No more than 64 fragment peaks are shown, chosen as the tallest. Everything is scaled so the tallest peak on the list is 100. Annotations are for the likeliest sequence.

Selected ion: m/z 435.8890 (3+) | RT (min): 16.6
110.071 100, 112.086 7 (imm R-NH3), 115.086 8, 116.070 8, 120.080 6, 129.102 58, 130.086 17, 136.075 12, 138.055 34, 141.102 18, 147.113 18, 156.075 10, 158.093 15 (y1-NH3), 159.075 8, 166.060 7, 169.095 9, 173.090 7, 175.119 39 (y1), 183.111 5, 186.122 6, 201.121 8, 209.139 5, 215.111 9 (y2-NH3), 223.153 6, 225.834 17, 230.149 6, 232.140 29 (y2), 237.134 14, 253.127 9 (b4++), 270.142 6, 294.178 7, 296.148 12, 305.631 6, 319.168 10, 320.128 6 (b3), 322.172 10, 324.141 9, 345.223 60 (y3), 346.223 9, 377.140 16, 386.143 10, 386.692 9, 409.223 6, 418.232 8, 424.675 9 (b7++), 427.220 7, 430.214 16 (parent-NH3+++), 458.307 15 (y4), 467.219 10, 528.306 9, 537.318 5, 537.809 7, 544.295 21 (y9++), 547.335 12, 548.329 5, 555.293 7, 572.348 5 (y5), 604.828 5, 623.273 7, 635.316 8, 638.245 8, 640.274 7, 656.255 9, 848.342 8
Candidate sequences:
  AM(ox)TK(cam)DNNLLGR - more likely than not
  AM(ox)TKD(cam)NNLLGR - less likely
Precursor neutral mass: 1304.645 Da

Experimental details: Origin (species): Homo sapiens. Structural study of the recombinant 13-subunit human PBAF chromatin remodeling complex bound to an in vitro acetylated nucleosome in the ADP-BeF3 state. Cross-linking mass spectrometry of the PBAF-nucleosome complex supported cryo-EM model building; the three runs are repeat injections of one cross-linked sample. Sample conditions: strain: Expi293F; material: purified recombinant PBAF complex bound to acetylated nucleosome; treatment: DSS cross-linking with ADP-BeF3. Cleavage enzyme: trypsin. The fragmentation method was HCD, and the measurements were made on Q Exactive.